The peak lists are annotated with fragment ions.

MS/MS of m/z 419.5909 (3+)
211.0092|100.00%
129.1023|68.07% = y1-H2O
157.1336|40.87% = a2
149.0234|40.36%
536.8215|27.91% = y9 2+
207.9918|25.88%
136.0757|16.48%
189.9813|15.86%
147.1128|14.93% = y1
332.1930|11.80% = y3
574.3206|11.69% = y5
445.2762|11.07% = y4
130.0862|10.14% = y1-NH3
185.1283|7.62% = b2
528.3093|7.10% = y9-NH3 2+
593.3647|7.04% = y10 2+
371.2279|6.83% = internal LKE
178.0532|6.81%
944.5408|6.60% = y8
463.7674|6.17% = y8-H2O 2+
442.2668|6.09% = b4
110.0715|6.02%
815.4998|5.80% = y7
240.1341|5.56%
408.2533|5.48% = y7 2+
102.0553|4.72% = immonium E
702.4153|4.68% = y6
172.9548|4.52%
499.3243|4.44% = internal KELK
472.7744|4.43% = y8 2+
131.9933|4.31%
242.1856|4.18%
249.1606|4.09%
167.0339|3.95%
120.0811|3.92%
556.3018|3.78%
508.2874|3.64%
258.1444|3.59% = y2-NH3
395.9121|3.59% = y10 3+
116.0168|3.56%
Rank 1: ALKELKELGQK (prob. 0.99)
Mods: none; Formula: C56H101N15O17; Bonds covered: 9 of 10; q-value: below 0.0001; Neutral mass: 1255.751 Da

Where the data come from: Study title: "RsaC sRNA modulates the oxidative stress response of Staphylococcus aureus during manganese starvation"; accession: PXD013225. In terms of species, the sample is from Staphylococcus aureus. Sample details: material: cytoplasmic proteins; method: label-free nanoLC-MS/MS. The proteins underwent trypsin digestion.